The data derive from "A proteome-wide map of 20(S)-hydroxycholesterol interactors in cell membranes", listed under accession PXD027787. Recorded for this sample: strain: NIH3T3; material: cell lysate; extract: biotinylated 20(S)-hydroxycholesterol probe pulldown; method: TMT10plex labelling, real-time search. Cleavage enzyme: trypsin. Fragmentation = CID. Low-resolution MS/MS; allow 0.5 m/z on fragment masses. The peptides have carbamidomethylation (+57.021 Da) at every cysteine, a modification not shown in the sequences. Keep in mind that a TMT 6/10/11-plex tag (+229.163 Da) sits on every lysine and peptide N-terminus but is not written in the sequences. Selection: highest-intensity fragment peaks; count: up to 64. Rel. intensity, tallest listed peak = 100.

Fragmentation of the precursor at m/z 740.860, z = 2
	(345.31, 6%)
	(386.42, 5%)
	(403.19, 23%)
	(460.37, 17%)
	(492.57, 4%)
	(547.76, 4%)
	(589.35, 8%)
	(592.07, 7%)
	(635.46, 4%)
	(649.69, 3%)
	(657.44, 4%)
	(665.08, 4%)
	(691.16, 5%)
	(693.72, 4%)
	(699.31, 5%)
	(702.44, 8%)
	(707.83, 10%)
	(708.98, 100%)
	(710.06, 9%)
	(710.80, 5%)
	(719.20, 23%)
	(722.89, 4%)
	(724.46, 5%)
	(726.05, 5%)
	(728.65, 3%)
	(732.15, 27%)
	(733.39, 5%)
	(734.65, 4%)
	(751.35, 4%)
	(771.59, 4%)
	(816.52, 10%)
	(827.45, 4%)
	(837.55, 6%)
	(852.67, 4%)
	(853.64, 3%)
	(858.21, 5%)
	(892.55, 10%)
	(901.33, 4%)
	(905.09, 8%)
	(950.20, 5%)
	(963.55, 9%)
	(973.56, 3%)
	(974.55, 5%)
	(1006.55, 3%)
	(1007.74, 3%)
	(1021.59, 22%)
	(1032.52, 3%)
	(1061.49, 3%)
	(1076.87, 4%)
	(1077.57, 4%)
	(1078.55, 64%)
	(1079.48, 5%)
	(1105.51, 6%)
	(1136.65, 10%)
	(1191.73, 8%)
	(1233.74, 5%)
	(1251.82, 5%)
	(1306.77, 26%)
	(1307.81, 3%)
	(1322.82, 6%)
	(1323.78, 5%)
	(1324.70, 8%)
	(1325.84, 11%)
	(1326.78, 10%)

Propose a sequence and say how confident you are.
DDELNFDLDR [0.99]

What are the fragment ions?
m/z 403.19: y3+
m/z 892.55: y7+
m/z 1021.59: y8+
m/z 1136.65: y9+
m/z 345.31: b1+
m/z 460.37: b2+
m/z 589.35: b3+
m/z 702.44: b4+
m/z 816.52: b5+
m/z 963.55: b6+
m/z 1078.55: b7+
m/z 1191.73: b8+
m/z 1306.77: b9+
m/z 1061.49: b7-NH3+
m/z 732.15: p-H2O++
m/z 1079.48: b7+ 13C
m/z 1307.81: b9+ 13C

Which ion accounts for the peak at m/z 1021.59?
It is y8+ at m/z 1021.59: the last 8 residues (ELNFDLDR), charge 1+.